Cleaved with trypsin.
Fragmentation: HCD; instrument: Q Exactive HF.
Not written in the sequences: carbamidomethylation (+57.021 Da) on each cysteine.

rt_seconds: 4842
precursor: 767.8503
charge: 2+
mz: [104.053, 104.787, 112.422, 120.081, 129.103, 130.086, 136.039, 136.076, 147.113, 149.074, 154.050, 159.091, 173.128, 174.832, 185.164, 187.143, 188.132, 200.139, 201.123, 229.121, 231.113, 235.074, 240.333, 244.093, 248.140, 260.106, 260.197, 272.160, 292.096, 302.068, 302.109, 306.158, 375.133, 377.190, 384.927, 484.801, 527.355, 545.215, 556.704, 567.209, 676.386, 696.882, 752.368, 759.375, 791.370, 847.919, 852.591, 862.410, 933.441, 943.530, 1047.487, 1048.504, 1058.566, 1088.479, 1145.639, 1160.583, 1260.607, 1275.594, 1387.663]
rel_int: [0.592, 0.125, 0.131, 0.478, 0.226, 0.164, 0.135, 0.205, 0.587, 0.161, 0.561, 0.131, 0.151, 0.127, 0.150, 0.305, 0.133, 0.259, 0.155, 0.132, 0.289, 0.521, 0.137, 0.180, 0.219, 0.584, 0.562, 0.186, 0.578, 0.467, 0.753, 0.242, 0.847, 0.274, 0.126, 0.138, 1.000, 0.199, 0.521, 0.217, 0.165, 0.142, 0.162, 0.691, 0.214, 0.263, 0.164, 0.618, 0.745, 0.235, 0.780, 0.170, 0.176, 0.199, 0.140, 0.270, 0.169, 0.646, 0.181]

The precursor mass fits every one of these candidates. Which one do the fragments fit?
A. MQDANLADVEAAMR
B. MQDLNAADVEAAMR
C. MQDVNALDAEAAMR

Final answer: B, MQDLNAADVEAAMR. b and y ions matched in the spectrum: 8 for A, 10 for B and 6 for C.

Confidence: 0.99
Peak identities: b3 375.133, y10 1047.487, y9 933.441, y12 1275.594, y8 862.410, imm. M 104.053, b2 260.106, y3 377.190, y11 1160.583, y2 306.158, y7 791.370